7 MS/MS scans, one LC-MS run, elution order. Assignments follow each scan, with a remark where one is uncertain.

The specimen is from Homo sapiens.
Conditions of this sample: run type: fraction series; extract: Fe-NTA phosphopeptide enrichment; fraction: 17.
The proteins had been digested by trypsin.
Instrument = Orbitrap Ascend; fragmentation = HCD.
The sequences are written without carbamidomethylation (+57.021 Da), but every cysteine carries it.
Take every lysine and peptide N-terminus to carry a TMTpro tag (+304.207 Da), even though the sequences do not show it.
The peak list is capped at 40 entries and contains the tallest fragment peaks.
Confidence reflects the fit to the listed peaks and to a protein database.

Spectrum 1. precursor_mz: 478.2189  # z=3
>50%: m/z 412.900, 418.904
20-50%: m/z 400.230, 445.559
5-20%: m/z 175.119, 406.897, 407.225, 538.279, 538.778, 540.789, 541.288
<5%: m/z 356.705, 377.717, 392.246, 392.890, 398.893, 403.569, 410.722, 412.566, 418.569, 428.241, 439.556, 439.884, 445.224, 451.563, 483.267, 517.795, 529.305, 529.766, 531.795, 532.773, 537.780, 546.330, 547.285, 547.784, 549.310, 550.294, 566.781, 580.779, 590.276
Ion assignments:
175.119  y1
400.230  y3
392.246  b1
529.305  b2
483.267  y4-98
377.717  b4-98^2+
580.779  b7-98^2+
445.559  parent-98^3+
Match: SHS[+79.9663]RT[+79.9663]PQR (90%)
Mods: phosphorylation on S3 and phosphorylation on T5 | Protein: Serine/arginine repetitive matrix protein 2 (SRRM2, Q9UQ35) | Order taken from the database: S3-T5, P6-Q7

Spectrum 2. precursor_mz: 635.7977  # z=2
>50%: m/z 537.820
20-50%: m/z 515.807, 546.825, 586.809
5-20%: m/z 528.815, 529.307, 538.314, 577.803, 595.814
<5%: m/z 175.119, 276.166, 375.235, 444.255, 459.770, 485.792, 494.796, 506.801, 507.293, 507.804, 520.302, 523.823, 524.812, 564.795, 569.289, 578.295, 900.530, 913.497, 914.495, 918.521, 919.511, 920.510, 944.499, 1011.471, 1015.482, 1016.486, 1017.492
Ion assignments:
175.119  y1
276.166  y2
375.235  y3
444.255  y4-98
586.809  parent-98^2+
Match: S[+79.9663]RTS[+79.9663]VTR (80%); else SRT[+79.9663]S[+79.9663]VTR (10%); else S[+79.9663]RT[+79.9663]SVTR (5%)
Same sequence; the site is what is uncertain.
Protein: Serine/arginine repetitive matrix protein 2 (SRRM2, Q9UQ35)

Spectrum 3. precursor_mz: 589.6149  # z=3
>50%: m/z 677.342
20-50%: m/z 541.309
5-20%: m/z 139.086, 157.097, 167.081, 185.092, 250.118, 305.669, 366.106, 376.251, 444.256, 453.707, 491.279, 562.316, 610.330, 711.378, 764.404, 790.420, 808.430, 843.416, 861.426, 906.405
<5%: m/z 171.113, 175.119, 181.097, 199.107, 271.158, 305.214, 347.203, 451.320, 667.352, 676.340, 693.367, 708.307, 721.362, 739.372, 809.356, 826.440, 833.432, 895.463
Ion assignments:
175.119  y1
347.203  y3
444.256  y4
541.309  y5
271.158  y5^2+
708.307  y6
809.356  y7
906.405  y8
453.707  y8^2+
376.251  b1
491.279  b2
562.316  b3
677.342  b4
861.426  b6
610.330  y6-98
305.669  y6-98^2+
711.378  y7-98
808.430  y8-98
895.463  y9-98
843.416  b6-18
833.432  a6
157.097  int(PS-28)
167.081  int(PS-18)
171.113  int(PT-28)
181.097  int(PT-18)
185.092  int(PS)
199.107  int(PT)
366.106  int(PTS[+79.9663])
305.214  intact tag
Match: ADADPSPTS[+79.9663]PPTAR (99%)
Mods: phosphorylation on S9 | Protein: Uridine-cytidine kinase-like 1 (UCKL1, Q9NWZ5) | Order taken from the database: P5-S6, T12-A13

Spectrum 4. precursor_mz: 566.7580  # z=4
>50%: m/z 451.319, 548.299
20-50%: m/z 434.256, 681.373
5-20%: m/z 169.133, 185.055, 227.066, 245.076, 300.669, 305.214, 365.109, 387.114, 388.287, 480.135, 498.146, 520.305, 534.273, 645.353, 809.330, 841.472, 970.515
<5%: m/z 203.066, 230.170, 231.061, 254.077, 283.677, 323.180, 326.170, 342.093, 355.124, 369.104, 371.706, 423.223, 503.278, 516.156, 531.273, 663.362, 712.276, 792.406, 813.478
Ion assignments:
451.319  y1
283.677  y2^2+
681.373  y3
712.276  y9^2+
434.256  b1
548.299  b2
645.353  b3
841.472  b5
970.515  b6
663.362  y3-18
792.406  y4-18
531.273  b2-17
520.305  a2
813.478  a5
185.055  int(SD-18)
203.066  int(SD)
227.066  int(ED-18)
231.061  int(DD)
245.076  int(ED)
326.170  int(PVE)
423.223  int(PPVE)
305.214  intact tag
Match: ENPPVEDS[+79.9663]SDEDDK (55%); else ENPPVEDSS[+79.9663]DEDDK (45%)
Same sequence; the site is what is uncertain.
Protein: Dolichyl-diphosphooligosaccharide--protein glycosyltransferase subunit STT3B (STT3B, Q8TCJ2)

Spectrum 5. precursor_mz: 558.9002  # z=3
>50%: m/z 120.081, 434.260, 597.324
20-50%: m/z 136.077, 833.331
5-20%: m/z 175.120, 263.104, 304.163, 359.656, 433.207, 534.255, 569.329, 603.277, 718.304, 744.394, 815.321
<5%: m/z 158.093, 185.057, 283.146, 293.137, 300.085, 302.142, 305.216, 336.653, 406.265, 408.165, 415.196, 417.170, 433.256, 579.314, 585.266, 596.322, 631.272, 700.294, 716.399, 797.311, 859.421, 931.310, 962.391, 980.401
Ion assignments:
175.120  y1
304.163  y2
433.207  y3
534.255  y4
931.310  y7
434.260  b1
597.324  b2
744.394  b3
859.421  b4
158.093  y1-17
415.196  y3-18
603.277  y5-98
302.142  y5-98^2+
718.304  y6-98
359.656  y6-98^2+
833.331  y7-98
417.170  y7-98^2+
980.401  y8-98
579.314  b2-18
406.265  a1
569.329  a2
716.399  a3
263.104  int(FD)
120.081  F immonium
136.077  Y immonium
305.216  intact tag
Match: EYFDDS[+79.9663]TEER (98%)
Mods: phosphorylation on S6 | Protein: Serum response factor-binding protein 1 (SRFBP1, Q8NEF9) | Order taken from the database: D5-S6

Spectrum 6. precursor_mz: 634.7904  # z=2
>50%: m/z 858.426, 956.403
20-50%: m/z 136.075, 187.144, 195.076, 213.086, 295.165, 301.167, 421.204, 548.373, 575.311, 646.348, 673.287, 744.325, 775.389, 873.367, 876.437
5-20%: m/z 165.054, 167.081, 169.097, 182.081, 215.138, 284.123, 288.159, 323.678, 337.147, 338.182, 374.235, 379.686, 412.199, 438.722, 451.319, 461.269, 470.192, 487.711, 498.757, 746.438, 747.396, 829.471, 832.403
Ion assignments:
182.081  y1
295.165  y2
673.287  b3
744.325  b4
873.367  b5
461.269  b2-98
575.311  b3-98
646.348  b4-98
775.389  b5-98
876.437  b6-98
956.403  b6-18
187.144  int(TL-28)
215.138  int(TL)
136.075  Y immonium
Match: S[+79.9663]SNAETLY (55%); else SS[+79.9663]NAETLY (40%)
Same sequence; the site is what is uncertain.
Protein: Proteasome activator complex subunit 3 (PSME3, P61289)

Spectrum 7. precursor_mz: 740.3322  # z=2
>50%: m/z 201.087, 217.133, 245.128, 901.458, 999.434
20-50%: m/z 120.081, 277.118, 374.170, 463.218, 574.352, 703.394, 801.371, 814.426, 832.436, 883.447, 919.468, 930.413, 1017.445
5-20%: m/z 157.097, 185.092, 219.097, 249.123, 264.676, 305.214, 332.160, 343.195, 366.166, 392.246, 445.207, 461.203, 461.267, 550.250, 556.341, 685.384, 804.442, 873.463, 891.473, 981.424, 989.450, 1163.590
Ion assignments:
219.097  y2
366.166  y3
463.218  y4
550.250  y5
392.246  b1
801.371  b4
930.413  b5
1017.445  b6
201.087  y2-18
445.207  y4-18
461.267  b2-98
574.352  b3-98
703.394  b4-98
832.436  b5-98
919.468  b6-98
999.434  b6-18
1163.590  b8-98
989.450  a6
157.097  int(SP-28)
185.092  int(SP)
217.133  int(PF-28)
245.128  int(PF)
249.123  int(FE-28)
277.118  int(FE)
332.160  int(SPF)
374.170  int(PFE)
461.203  int(ESPF)
120.081  F immonium
305.214  intact tag
Match: SS[+79.9663]LEESPFEA (98%)
Mods: phosphorylation on S2 | Protein: Magnesium-dependent phosphatase 1 (MDP1, Q86V88) | Order taken from the database: S2-E4, E9-A10